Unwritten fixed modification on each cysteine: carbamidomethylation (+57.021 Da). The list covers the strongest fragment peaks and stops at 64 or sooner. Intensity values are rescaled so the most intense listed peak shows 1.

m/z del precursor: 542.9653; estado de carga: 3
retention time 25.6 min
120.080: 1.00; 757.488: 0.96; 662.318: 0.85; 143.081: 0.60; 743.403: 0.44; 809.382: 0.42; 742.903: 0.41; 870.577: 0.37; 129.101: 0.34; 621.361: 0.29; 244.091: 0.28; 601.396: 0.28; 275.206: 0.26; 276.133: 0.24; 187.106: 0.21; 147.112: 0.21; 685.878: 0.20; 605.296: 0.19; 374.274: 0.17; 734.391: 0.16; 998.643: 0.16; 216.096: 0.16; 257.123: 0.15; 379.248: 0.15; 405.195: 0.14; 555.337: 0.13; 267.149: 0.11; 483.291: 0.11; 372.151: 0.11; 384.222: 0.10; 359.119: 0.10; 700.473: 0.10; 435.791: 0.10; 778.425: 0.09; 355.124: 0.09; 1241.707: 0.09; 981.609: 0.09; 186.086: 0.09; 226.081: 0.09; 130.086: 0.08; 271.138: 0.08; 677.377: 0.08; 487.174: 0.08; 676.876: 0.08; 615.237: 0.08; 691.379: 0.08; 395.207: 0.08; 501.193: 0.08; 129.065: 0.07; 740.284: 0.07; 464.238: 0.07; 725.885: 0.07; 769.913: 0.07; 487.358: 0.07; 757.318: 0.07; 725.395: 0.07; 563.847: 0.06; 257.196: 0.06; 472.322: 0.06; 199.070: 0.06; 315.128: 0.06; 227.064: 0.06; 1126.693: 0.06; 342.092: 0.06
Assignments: y1-H2O (129.101) | y1-NH3 (130.086) | b2 (143.081) | y1 (147.112) | int(AN) (186.086) | int(NE-CO) (216.096) | int(NE-H2O) (226.081) | int(NE) (244.091) | b3 (257.123) | y2-H2O (257.196) | int(GVN) (271.138) | y2 (275.206) | int(ANE) (315.128) | int(NED) (359.119) | int(DQQ) (372.151) | y3 (374.274) | y7^2 (379.248) | int(IGVN) (384.222) | y8^2 (435.791) | int(NEDQ) (487.174) | y4 (487.358) | b5 (501.193) | y10-NH3^2 (555.337) | y10^2 (563.847) | y5 (601.396) | y11^2 (621.361) | y12-H2O^2 (676.876) | y12-NH3^2 (677.377) | y12^2 (685.878) | y6 (700.473) | y13-NH3^2 (734.391) | b7-NH3 (740.284) | y13^2 (742.903) | y13^2 iso1 (743.403) | b7 (757.318) | y7 (757.488) | y14-NH3^2 (769.913) | y14^2 (778.425) | y8 (870.577) | y9-NH3 (981.609) | y9 (998.643) | y10 (1126.693) | y11 (1241.707)
Proposed peptide: AANEDQQIGVNIVKK, 0.99
Mods: none
Cleavages seen: 14 of 14
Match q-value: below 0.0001
From protein: Chaperonin homolog Hsp-60, mitochondrial (hsp-60, P50140)
Observed mass: 1625.874 Da

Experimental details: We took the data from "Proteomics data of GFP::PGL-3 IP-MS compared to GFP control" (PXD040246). Organism of origin: Caenorhabditis elegans. Sample details: material: embryos; treatment: heat stress (26 °C); extract: GFP-Trap immunoprecipitation. The digesting enzyme was trypsin. Measured on Orbitrap Exploris 480 (HCD).